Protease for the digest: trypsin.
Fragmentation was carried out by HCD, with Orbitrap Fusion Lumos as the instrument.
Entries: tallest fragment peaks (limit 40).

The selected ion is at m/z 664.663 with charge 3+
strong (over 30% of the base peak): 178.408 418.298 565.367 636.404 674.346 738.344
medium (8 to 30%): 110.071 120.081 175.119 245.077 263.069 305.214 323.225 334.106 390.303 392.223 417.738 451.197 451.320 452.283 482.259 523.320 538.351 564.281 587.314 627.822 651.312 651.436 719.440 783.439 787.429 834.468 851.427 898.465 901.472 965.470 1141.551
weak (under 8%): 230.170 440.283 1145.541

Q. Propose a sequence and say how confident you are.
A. (+304.21)-IFAM(+15.99)DENLSSIM(+15.99)ER
Assignment confidence: high

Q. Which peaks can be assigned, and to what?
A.
b3	636.404
y6-CH4SO	674.346
y6	738.344
b2	565.367
b1	418.298
b4	783.439
y8-CH4SO	901.472
y5-CH4SO	587.314
y7-CH4SO	787.429
y5	651.312
y7	851.427
y8	965.470
y1	175.119
b5	898.465
immonium F	120.081
a1	390.303
int DE	245.077
b7	1141.551
int M(+15.99)D	263.069
y4	564.281
whole tag	305.214
y3	451.197
int AM(+15.99)D	334.106
b4-CH4SO	719.440
b5-CH4SO	834.468
y10-CH4SO	1145.541

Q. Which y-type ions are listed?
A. y1, y3, y4, y5, y6, y7 and y8.

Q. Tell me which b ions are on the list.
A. b1, b2, b3, b4, b5 and b7.

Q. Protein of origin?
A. Ubiquitin carboxyl-terminal hydrolase 15 (USP15, Q9Y4E8), residues 533 to 546.